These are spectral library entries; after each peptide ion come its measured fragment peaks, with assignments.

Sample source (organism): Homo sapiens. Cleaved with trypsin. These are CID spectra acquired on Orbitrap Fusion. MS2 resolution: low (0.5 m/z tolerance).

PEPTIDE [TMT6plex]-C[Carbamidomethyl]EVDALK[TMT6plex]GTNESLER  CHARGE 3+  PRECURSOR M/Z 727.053
230.23,7%
367.28,9% b4++
376.37,5%
390.27,6% b1
480.60,7%
504.35,18% y4
519.33,15% b2
523.37,6%
590.69,7%
618.32,9% b3
623.92,7%
631.88,10% y9++
638.03,30% b7++
644.74,6%
666.38,6% b8++
686.38,9%
688.19,14% y10++
691.84,10%
693.97,10%
694.76,13%
695.42,10%
696.58,38%
700.45,8%
705.67,14%
706.64,5%
709.19,20%
712.56,24%
715.20,29%
717.58,10%
718.36,10%
733.25,31% b4
734.31,8% b4 iso1
757.39,26%
758.49,7%
774.11,12% b10++
781.34,8% y12++
804.22,8% b5
830.97,15% y13++
838.28,23% b11++
872.44,9%
873.43,9%
881.93,12% b12++
895.57,12% y14++
905.18,13% y8
906.20,5% y8 iso1
917.32,5% b6
924.28,7%
929.41,6%
938.39,10% b13++
943.38,6%
973.28,11%
975.48,16%
994.35,6%
1002.78,61% b14++
1004.65,5%
1010.63,36%
1011.86,100%
1086.38,10%
1272.40,6%
1288.43,7%
1289.48,6%
1294.47,5%
1295.48,9%
1298.40,7%
ID confidence: confident, 99%